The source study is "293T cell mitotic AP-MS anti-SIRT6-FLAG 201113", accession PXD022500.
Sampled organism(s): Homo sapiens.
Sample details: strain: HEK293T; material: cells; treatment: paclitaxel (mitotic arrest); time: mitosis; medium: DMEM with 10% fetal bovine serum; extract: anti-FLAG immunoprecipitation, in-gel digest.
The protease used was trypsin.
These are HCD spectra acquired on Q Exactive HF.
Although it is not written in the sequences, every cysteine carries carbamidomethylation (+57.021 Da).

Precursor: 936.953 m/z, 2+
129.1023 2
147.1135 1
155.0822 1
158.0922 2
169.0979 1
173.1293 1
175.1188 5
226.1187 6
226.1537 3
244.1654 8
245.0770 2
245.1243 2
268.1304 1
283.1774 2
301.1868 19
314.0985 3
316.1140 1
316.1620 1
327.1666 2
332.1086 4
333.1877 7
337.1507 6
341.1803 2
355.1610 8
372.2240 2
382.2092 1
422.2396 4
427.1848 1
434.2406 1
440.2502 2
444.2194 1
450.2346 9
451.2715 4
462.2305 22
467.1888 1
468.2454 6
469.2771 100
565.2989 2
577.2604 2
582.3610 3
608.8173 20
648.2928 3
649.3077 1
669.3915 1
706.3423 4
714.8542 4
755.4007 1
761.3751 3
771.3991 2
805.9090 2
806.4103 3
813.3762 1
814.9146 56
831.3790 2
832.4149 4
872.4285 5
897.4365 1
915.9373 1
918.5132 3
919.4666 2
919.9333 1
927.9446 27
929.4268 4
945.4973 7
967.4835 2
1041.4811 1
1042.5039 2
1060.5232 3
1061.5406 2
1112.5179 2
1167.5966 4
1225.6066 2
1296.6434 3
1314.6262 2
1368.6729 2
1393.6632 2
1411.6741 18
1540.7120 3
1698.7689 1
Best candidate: EDSLPDRDLALADEASR 99%
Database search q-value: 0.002
From protein: NAD-dependent protein deacylase sirtuin-6 (SIRT6, Q8N6T7)
Organism: Homo sapiens
Peptide ends: one end was not made by the enzyme
Peak labels: y1-NH3 at 158.09; y1 at 175.12; b2 at 245.08; y2-NH3 at 245.12; b3-H2O at 314.10; internal ADE at 316.11; y3-NH3 at 316.16; b3 at 332.11; y3 at 333.19; b4-H2O at 427.18; y4-H2O at 444.22; y4 at 462.23; y5 at 577.26; y11++ at 608.82; y6 at 648.29; b13++ at 706.34; y13++ at 714.85; y7 at 761.38; y14++ at 771.40; y15-H2O++ at 805.91; y15-H2O++ isotope at 806.41; b7 at 813.38; y15++ at 814.91; y8 at 832.41; y16++ at 872.43; parent-H2O++ at 927.94; y9 at 945.50; b9 at 1041.48; y10 at 1060.52; b10 at 1112.52; b11 at 1225.61; b12 at 1296.64; y12-NH3 at 1314.63; b13-H2O at 1393.66; b13 at 1411.67; b14 at 1540.71; b16 at 1698.77